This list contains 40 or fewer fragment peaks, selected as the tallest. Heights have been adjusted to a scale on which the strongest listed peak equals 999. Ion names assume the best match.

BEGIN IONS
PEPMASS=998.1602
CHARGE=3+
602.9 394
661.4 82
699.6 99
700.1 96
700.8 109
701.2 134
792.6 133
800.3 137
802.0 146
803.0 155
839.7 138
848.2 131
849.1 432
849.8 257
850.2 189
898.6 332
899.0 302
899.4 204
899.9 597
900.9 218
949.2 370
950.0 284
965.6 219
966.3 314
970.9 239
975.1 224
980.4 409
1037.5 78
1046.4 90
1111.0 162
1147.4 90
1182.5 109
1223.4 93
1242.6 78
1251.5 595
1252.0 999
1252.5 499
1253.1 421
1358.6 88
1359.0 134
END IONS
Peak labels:
m/z 1182.5: y10
m/z 1046.4: y18²⁺
m/z 1111.0: y19²⁺ +E
m/z 1252.0: y22²⁺ +PLA
m/z 1359.0: y24²⁺ +TI
m/z 849.1: b15²⁺
m/z 1037.5: y18-H2O²⁺
m/z 1242.6: y22-H2O²⁺
m/z 949.2: y25³⁺ or b17²⁺
Candidate: FETIPLAEDPGRENQISAYTQTLQDR
P(correct): 90%
Mods: none
Elemental formula: C129H202N36O46
Error: +0.5 ppm
Intensity explained: 25%
Bonds covered: 6 of 25
Protein: Autophagy-related protein 11 (ATG11, Q12527)
Residues: 862-887
Taxon: Saccharomyces cerevisiae

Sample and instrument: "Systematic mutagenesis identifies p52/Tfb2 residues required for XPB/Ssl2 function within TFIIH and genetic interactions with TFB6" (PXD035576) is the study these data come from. Organism: Saccharomyces cerevisiae. Experimental condition: material: Rad3-protein A immunoprecipitate (TFIIH) from whole-cell extract; medium: CSM minus leucine; extract: IgG pull-down, TEV elution, trypsin digest. The protease here was trypsin. What were the spectra measured on? Orbitrap Eclipse. Fragments were measured at unit resolution, so match them within 0.5 m/z.